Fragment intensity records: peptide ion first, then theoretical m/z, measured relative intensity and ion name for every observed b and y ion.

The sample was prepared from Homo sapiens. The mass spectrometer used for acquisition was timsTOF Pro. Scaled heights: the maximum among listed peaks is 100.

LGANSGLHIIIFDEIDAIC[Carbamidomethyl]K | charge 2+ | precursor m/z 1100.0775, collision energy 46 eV
307.143 72 y2
491.265 100 y4
613.330 30 b7
719.376 48 y6
750.389 78 b8
863.473 60 b9
976.557 90 b10
1110.514 55 y9
1236.710 15 b12
1336.682 67 y11
1586.825 57 y13

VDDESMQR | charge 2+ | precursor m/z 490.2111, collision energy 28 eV
330.130 100 b3
521.250 56 y4
650.293 63 y5
765.320 48 y6
880.346 59 y7

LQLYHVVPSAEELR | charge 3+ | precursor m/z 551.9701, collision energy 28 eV
417.246 94 y3
518.297 60 b4
617.325 68 y5
650.338 46 y11++
655.356 77 b5
704.357 68 y6
706.880 50 y12++
740.396 23 b13++
754.425 69 b6
770.910 76 y13++
801.410 100 y7
853.493 46 b7
900.479 55 y8
999.547 47 y9
1136.606 82 y10

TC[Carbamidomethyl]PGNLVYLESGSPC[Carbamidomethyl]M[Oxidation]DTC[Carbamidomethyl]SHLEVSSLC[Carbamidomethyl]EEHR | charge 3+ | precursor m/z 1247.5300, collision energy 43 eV
643.287 57 b6
905.419 33 b8
1017.442 48 y8
1147.545 35 b10
1248.519 100 b22++
1362.044 73 y23++

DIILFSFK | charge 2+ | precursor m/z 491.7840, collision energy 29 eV
294.181 34 y2
381.213 89 y3
528.282 34 y4
602.355 100 b5
641.366 48 y5
754.450 91 y6

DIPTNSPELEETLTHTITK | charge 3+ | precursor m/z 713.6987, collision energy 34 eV
407.245 25 y7++
462.292 67 y4
522.290 65 y9++
541.262 46 b5
586.812 48 y10++
599.351 36 y5
643.354 57 y11++
700.399 68 y6
707.875 85 y12++
756.401 56 y13++
799.917 23 y14++
813.483 30 y7
856.939 67 y15++
907.463 82 y16++
914.531 60 y8
955.989 100 y17++
1043.573 19 y9
1096.516 17 b10
1172.616 24 y10
1285.700 37 y11
1511.795 60 y13

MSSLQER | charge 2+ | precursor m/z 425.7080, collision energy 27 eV
304.162 35 y2
432.220 25 y3
545.304 17 y4
632.336 34 y5
719.368 100 y6

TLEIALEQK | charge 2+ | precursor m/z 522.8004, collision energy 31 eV
275.171 35 y2
404.214 48 y3
517.298 48 y4
588.335 55 y5
701.419 100 y6
830.462 61 y7

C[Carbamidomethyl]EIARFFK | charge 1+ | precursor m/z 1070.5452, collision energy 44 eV
294.181 100 y2
441.250 62 y3
597.351 72 y4
630.303 66 b5
668.388 89 y5

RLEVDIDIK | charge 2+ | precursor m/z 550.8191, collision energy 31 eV
260.197 6 y2
270.192 2 b2
375.224 2 y3
399.235 10 b3
488.308 6 y4
498.303 6 b4
603.335 2 y5
613.330 33 b5
702.403 2 y6
726.414 10 b6
831.446 1 y7
841.441 100 b7
944.530 2 y8
954.525 8 b8